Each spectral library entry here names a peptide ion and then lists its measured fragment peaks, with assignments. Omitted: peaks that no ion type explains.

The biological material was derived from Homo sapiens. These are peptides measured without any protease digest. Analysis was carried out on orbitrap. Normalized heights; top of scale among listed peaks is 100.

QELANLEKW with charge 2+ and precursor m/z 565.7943
(84.045, 7) <Imm-E-H2O>
(84.081, 19) <Imm-K-NH3>
(86.097, 100) <Imm-L/I>
(101.071, 8) <a1>
(159.092, 13) <Imm-W>
(205.097, 10) <y1>
(230.114, 8) <a2>
(240.098, 9) <b2-H2O>
(258.109, 12) <b2>
(299.171, 9) <internal-LAN>
(333.192, 28) <y2>
(354.166, 20) <b3-NH3>
(425.202, 6) <b4-NH3>
(428.214, 9) <internal-ELAN>
(462.236, 9) <y3>
(538.261, 10) <b5-H2O>
(651.345, 11) <b6-H2O>
(689.359, 9) <y5>
(760.397, 22) <y6>
(780.390, 36) <b7-H2O>
(873.482, 20) <y7>
Assignment confidence: 99%

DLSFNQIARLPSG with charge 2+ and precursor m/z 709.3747
(101.071, 16) <Imm-Q>
(120.081, 96) <Imm-F>
(185.092, 17) <internal-PS>
(201.123, 57) <a2>
(207.113, 11) <internal-SF-CO>
(229.118, 38) <b2>
(235.108, 9) <internal-SF>
(260.124, 91) <y3>
(298.140, 27) <b3-H2O>
(316.151, 16) <b3>
(373.210, 12) <y4>
(529.309, 41) <y5>
(600.346, 95) <y6>
(705.322, 11) <b6>
(713.431, 76) <y7>
(841.490, 62) <y8>
(938.500, 9) <y9-NH3>
(955.532, 100) <y9>
(1045.540, 63) <b9>
(1102.609, 34) <y10>
(1130.633, 31) <a10>
(1158.625, 73) <b10>
(1189.630, 33) <y11>
Assignment confidence: 99%

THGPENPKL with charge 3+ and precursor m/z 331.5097
(70.066, 97) <Imm-P>
(84.045, 18) <Imm-E-H2O>
(84.081, 9) <Imm-K-NH3>
(86.097, 24) <Imm-L/I>
(87.056, 38) <Imm-N>
(102.055, 34) <Imm-E>
(155.082, 3) <internal-GP>
(195.088, 11) <internal-HG>
(226.155, 48) <internal-PK>
(239.114, 50) <b2>
(252.614, 3) <b5-H2O 2+>
(260.197, 30) <y2>
(261.619, 8) <b5 2+>
(278.124, 9) <b3-H2O>
(284.124, 8) <internal-GPE>
(296.135, 62) <b3>
(309.635, 3) <b6-H2O 2+>
(357.249, 99) <y3>
(365.193, 100) <a4>
(393.185, 2) <b4>
(471.292, 13) <y4>
(504.219, 4) <b5-H2O>
(522.230, 34) <b5>
Assignment confidence: 99%

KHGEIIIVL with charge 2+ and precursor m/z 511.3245
(72.081, 85) <Imm-V>
(86.097, 100) <Imm-L/I>
(132.102, 32) <y1>
(213.160, 5) <y2-H2O>
(227.176, 4) <internal-II>
(231.170, 32) <y2>
(266.161, 5) <b2>
(283.158, 4) <b5 2+>
(339.700, 8) <b6 2+>
(396.242, 14) <b7 2+>
(565.310, 7) <b5>
(650.397, 18) <a6>
(678.397, 51) <b6>
(763.482, 6) <a7>
(791.482, 65) <b7>
Assignment confidence: 99%